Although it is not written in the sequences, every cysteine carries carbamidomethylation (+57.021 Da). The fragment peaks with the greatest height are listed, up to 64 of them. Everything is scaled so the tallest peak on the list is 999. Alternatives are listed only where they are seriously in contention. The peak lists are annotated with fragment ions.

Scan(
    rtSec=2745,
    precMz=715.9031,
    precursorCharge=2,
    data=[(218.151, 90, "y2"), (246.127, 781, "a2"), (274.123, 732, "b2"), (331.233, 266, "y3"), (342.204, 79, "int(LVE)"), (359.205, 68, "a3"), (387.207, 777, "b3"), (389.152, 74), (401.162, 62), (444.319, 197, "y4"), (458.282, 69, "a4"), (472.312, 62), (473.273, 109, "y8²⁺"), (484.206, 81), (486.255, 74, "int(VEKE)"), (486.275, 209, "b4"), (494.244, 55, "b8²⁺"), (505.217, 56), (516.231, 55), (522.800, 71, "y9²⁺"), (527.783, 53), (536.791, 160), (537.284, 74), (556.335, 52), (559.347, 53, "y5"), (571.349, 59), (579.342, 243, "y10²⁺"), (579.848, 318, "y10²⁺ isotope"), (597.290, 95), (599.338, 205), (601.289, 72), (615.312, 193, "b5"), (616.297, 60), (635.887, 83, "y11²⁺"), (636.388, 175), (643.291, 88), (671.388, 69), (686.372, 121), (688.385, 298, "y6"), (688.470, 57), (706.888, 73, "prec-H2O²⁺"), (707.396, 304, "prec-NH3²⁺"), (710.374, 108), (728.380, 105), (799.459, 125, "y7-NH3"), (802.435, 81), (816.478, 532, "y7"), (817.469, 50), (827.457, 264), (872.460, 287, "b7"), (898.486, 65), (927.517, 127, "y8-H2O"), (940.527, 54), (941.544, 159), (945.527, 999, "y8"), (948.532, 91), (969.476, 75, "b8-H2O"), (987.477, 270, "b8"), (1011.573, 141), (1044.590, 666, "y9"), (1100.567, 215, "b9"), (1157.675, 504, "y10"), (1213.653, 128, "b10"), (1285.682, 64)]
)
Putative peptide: CLLVEKEDILAK - 99%
Molecular formula: C63H111N15O20S; Monoisotopic mass: 1429.7851 Da; Explained intensity: 76%; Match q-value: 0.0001

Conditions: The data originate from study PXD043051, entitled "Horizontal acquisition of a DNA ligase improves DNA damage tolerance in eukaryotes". This one is from Adineta vaga. Recorded for this sample: material: whole animal soluble protein extract. The peptides result from digestion with trypsin. MS/MS acquired on timsTOF Pro.